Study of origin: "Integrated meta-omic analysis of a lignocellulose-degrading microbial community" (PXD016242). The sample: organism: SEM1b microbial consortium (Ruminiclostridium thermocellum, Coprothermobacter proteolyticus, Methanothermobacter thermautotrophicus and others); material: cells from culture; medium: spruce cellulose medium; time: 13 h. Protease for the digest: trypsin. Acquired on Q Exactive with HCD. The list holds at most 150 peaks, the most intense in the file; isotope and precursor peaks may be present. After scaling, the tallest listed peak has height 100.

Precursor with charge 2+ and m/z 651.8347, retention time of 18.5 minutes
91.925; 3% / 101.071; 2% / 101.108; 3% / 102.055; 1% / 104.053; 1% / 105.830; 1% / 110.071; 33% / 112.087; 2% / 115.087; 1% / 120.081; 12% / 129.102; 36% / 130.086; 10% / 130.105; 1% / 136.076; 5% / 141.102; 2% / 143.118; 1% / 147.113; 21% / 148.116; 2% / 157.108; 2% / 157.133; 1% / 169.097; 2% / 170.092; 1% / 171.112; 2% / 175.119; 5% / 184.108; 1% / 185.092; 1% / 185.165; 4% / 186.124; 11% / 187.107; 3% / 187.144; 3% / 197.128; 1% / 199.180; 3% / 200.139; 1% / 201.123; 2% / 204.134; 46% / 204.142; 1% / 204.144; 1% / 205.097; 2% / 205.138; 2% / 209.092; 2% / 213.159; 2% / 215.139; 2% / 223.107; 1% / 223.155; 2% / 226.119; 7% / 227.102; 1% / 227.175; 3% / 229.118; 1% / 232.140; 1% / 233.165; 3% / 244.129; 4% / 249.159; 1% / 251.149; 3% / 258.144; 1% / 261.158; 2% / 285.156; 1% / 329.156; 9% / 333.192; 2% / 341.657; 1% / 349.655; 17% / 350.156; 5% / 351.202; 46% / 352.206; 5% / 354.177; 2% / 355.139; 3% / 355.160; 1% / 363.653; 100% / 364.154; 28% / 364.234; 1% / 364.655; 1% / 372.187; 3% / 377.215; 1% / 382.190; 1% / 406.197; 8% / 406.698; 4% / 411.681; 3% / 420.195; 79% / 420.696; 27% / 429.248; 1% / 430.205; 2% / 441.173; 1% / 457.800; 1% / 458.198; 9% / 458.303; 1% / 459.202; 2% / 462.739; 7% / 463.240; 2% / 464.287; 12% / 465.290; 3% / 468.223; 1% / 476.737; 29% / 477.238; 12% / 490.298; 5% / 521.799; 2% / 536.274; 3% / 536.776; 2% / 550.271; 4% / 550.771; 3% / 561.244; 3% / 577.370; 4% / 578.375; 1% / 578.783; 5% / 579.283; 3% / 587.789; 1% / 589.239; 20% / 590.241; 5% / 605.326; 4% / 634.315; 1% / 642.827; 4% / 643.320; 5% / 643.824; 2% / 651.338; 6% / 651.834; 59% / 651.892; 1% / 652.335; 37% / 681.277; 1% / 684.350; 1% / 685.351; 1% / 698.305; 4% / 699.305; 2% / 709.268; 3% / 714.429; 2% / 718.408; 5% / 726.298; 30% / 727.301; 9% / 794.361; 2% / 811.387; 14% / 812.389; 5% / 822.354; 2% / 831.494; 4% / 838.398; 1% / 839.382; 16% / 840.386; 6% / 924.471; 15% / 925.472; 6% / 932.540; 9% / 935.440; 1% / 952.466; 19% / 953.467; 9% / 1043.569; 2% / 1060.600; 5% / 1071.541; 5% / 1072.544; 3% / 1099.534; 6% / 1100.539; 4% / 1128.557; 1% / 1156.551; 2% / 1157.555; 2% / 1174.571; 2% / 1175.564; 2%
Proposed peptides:
  RGDEMHLLFGK 0.99
Molecular formula: C57H91N17O16S
Calculated monoisotopic mass: 1301.6550 Da
Precursor error: -0.1 ppm
Explained intensity: 84%
Bonds covered: 8 of 10
Protein: ABC transporter related protein (Cthe_1862, A3DGK4)
Organism: Acetivibrio thermocellus
Ions assigned: 363.653 (b6++); 420.195 (b7++); 651.834 (precursor++); 204.134 (y2+); 351.202 (y3+); 652.335 (precursor++ isotope); 129.102 (y1-H2O+); 110.071 (immonium H); 726.298 (b6+); 476.737 (b8++); 364.154 (b6++ isotope); 420.696 (b7++ isotope); 147.113 (y1+); 589.239 (b5+); 952.466 (b8+); 839.382 (b7+); 924.471 (a8+); 811.387 (a7+); 477.238 (b8++ isotope); 464.287 (y4+); 120.081 (immonium F); 186.124 (y2-H2O+); 130.086 (y1-NH3+); 458.198 (b4+); 329.156 (b3+); 727.301 (b6+ isotope); 953.467 (b8+ isotope); 840.386 (b7+ isotope); 1099.534 (b9+); 925.472 (a8+ isotope); 352.206 (y3+ isotope); 590.241 (b5+ isotope); 1071.541 (a9+); 812.389 (a7+ isotope); 578.783 (b10++); 643.320 (precursor-NH3++); 550.271 (b9++); 698.305 (a6+); 642.827 (precursor-H2O++); 577.370 (y5+); 1100.539 (b9+ isotope); 465.290 (y4+ isotope); 550.771 (b9++ isotope); 233.165 (int LF-CO); 251.149 (int HL); 355.139 (b6-NH3++); 1072.544 (a9+ isotope); 227.175 (int LL); 411.681 (b7-NH3++); 199.180 (int LL-CO); 709.268 (b6-NH3+); 561.244 (a5+); 579.283 (b10++ isotope); 101.108 (immonium K); 187.107 (y2-NH3+); 1156.551 (b10+); 1157.555 (b10+ isotope); 822.354 (b7-NH3+); 205.097 (int FG); 643.824 (precursor-NH3++ isotope); 714.429 (y6+); 261.158 (int LF); 430.205 (a4+); 459.202 (b4+ isotope); 223.155 (int HL-CO); 333.192 (y3-H2O+); 112.087 (immonium R-NH3); 148.116 (y1+ isotope); 699.305 (a6+ isotope); 935.440 (b8-NH3+); 578.375 (y5+ isotope); 130.105 (y1-H2O+ isotope); 382.190 (int MHL); 441.173 (b4-NH3+); 102.055 (immonium E); 468.223 (b8-NH3++); 364.655 (b6++ 2nd isotope); 1128.557 (y10-H2O+); 104.053 (immonium M); 364.234 (int HLL)